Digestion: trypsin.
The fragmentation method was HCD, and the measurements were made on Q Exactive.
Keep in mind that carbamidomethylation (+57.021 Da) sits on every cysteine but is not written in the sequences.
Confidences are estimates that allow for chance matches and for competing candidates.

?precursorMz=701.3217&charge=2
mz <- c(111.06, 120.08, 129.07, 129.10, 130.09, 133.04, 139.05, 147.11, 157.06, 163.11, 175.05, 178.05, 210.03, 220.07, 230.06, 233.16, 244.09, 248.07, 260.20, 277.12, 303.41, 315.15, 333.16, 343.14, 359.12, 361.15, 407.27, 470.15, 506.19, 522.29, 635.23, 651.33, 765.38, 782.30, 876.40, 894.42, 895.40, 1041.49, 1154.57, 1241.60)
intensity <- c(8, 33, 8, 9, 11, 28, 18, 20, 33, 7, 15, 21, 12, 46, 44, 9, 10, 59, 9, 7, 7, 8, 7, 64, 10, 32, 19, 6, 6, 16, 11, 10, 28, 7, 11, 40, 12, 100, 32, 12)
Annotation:
m/z 147.11: y1 +K
m/z 260.20: y2 +L
m/z 407.27: y3 +F
m/z 522.29: y4 +D
m/z 651.33: y5 +E
m/z 765.38: y6 +N
m/z 894.42: y7 +E
m/z 1041.49: y8 +F
m/z 1154.57: y9 +I
m/z 1241.60: y10 +S
m/z 248.07: b2 +CS
m/z 361.15: b3 +I
m/z 129.10: y1-H2O
m/z 130.09: y1-NH3
m/z 876.40: y7-H2O
m/z 230.06: b2-H2O
m/z 343.14: b3-H2O
m/z 133.04: a1
m/z 220.07: a2
m/z 333.16: a3
m/z 244.09: int EN
m/z 277.12: int FE
m/z 359.12: int NED
m/z 506.19: int NEDF
m/z 120.08: immonium F
Top hit: CSIFENEDFLK
Estimated confidence: almost certain
Modified residues: only the fixed ones
Chemical formula: C62H92N14O21S
Theoretical neutral mass: 1400.6282 Da
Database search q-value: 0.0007
Source protein: Protein-arginine deiminase type-4 (PADI4, Q9UM07)
Location: 311-321
Cleavage: one end was not made by the enzyme